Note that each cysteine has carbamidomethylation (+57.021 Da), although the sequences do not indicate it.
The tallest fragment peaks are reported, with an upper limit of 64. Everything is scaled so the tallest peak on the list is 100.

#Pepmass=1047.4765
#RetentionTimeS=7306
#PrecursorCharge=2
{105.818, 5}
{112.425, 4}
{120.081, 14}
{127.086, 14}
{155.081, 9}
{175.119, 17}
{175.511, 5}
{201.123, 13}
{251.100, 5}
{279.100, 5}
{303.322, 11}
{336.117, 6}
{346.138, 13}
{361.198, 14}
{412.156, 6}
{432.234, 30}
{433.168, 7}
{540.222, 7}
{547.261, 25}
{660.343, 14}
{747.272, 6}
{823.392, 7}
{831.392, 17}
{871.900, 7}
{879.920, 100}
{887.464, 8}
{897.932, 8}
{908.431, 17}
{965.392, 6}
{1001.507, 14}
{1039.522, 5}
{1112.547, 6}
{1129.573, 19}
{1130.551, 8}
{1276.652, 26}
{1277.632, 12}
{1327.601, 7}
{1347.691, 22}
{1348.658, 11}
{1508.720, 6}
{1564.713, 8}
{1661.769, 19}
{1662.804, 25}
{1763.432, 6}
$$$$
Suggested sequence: DYGPPGCAFQNNIIDAWR, 99%
Modifications: only the fixed ones; Molecular formula: C93H132N26O28S; Intensity explained: 72%; Backbone bonds with an ion: 14 of 17; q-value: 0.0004; Observed mass: 2092.938 Da; Cleavage: one end was not made by the enzyme; Order taken from the database: D1-Y2, G6-C7, N12-I13
Fragment ions: 120.081 -> imm(F) | 127.086 -> GP-CO internal | 155.081 -> GP internal | 175.119 -> y1 | 251.100 -> a2 | 279.100 -> b2 | 336.117 -> b3 | 361.198 -> y2 | 432.234 -> y3 | 433.168 -> b4 | 547.261 -> y4 | 660.343 -> y5 | 747.272 -> b7 | 831.392 -> y14 2+ | 879.920 -> y15 2+ | 887.464 -> y7 | 908.431 -> y16 2+ | 965.392 -> b9 | 1001.507 -> y8 | 1112.547 -> y9-NH3 | 1129.573 -> y9 | 1276.652 -> y10 | 1347.691 -> y11 | 1564.713 -> y13 | 1661.769 -> y14

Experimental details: The enzyme used for digestion was trypsin. Frag. method: HCD.